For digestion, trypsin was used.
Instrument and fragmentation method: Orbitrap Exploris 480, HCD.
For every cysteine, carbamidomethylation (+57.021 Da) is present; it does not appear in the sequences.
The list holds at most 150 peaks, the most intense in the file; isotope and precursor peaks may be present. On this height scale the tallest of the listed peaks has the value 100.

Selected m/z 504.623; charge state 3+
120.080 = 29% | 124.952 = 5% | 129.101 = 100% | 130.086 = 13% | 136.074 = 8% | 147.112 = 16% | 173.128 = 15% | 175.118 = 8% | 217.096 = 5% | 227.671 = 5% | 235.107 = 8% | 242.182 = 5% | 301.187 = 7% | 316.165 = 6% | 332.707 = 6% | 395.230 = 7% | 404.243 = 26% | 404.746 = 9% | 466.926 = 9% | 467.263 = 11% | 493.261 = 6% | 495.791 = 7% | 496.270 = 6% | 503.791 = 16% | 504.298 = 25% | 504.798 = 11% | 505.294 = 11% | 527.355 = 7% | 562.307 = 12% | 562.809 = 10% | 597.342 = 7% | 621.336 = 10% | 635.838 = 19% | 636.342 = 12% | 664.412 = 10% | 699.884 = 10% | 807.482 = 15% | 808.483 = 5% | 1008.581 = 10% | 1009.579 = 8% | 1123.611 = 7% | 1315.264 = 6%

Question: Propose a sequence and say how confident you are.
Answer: LKFDGSSLHILGPK, probability 0.99

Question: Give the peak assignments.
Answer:
129.101	y(1)-H2O
120.080	Imm-F
635.838	y(12)++
147.112	y(1)
130.086	y(1)-NH3
636.342	y(12)++ 13C
562.307	y(11)++
467.263	y(13)+++ 13C
1008.581	y(10)
699.884	y(13)++
562.809	y(11)++ 13C
664.412	y(6)
466.926	y(13)+++
1009.579	y(10) 13C
527.355	y(5)
301.187	y(3)
495.791	y(10)-H2O++
1123.611	y(11)
597.342	b(11)-H2O++
332.707	y(6)++
493.261	b(9)++
242.182	b(2)